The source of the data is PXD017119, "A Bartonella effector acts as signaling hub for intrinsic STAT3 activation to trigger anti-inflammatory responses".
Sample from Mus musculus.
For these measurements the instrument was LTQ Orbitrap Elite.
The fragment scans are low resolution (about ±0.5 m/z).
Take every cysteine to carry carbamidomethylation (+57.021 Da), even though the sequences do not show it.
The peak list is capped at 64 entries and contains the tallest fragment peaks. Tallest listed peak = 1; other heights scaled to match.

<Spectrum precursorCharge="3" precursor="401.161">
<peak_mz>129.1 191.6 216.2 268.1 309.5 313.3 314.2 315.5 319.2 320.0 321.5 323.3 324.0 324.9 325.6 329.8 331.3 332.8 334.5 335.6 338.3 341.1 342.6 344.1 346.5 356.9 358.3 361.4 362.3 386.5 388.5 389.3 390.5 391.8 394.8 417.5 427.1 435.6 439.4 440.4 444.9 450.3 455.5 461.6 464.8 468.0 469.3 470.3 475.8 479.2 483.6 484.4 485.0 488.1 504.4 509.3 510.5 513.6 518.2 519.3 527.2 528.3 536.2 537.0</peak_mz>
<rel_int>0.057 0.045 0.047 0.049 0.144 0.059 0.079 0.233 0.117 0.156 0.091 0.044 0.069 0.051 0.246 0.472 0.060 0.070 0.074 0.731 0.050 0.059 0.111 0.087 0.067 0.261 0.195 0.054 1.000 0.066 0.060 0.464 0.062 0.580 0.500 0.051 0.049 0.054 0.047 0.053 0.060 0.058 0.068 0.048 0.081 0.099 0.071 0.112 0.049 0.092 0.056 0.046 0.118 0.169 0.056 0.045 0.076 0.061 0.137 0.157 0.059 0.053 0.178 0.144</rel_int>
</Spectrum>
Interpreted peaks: 362.3 = y_6++; 391.8 = b_3+; 536.2 = b_5+; 519.3 = y_4+; 479.2 = b_4+
Candidates, best first:
* GS(ph)S(ph)SGFKPFK (confidence 75%)
* GS(ph)SS(ph)GFKPFK (confidence 20%)
Protein match: SAFB-like transcription modulator (Sltm, Q8CH25); Residues: 1015-1024; Species: Mus musculus